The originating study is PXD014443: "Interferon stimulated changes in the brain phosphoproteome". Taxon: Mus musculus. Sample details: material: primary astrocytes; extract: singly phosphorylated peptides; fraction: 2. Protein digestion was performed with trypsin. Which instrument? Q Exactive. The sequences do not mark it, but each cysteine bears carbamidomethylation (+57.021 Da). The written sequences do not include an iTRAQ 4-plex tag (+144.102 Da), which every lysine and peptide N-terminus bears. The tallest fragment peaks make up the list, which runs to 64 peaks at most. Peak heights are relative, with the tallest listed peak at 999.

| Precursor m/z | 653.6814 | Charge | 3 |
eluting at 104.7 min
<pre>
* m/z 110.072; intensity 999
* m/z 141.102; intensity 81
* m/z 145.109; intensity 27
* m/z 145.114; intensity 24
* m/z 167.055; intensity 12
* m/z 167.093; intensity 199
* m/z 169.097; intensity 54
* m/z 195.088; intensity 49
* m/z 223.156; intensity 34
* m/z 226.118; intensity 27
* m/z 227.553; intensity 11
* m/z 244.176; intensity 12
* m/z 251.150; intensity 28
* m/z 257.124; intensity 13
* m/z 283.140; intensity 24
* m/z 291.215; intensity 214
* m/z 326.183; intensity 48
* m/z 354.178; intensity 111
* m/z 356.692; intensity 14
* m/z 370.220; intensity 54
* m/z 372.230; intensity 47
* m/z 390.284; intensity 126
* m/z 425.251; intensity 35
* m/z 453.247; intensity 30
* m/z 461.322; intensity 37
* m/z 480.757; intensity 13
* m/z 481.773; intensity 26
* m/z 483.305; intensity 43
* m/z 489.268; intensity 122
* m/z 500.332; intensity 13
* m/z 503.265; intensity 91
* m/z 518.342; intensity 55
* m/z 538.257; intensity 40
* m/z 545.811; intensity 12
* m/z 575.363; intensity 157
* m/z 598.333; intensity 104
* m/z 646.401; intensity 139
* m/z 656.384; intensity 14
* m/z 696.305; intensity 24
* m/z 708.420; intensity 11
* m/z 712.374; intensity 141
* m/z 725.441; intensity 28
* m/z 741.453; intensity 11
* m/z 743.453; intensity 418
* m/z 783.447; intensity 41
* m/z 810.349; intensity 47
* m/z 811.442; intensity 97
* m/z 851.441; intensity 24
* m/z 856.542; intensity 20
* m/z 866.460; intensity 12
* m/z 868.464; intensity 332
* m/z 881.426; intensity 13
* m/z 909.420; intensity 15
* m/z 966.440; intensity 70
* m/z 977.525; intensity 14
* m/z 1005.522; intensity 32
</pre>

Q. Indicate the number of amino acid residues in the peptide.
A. Peptide length = 17 residues.

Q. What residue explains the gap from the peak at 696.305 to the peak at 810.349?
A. The step is 114.044; asparagine (N) has residue mass 114.043 and matches it.

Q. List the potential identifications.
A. VGS[Phospho]LDNVGHLPAGGAVK - almost certain

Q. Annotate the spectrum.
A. y1 +K = 291.215, y2 +V = 390.284, y3 +A = 461.322, y4 +G = 518.342, y5 +G = 575.363, y6 +A = 646.401, y7 +P = 743.453, y7^2 = 372.230, y8 +L = 856.542, b1 +V = 244.176, b5 = 696.305, b6 +N = 810.349, b7 +V = 909.420, b8 +G = 966.440, y4-H2O = 500.332, b3-H3PO4 = 370.220, b4-H3PO4 = 483.305, b5-H3PO4 = 598.333, b6-H3PO4 = 712.374, b7-H3PO4 = 811.442, b8-H3PO4 = 868.464, b9-H3PO4 = 1005.522, b9-H3PO4^2 = 503.265, a7 = 881.426, PA-CO internal = 141.102, GH-CO internal = 167.093, PA internal = 169.097, GH internal = 195.088, HL-CO internal = 223.156, PAG internal = 226.118, HL internal = 251.150, AGGA internal = 257.124, PAGG internal = 283.140, PAGGA internal = 354.178, PAGGAV internal = 453.247, H immonium = 110.072, whole tag = 145.109

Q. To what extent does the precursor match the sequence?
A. Compared with the calculated m/z (653.6816), the error amounts to -0.3 ppm.

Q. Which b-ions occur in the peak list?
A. b1, b5, b6, b7 and b8.

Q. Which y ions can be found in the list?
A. y1, y2, y3, y4, y5, y6, y7 and y8.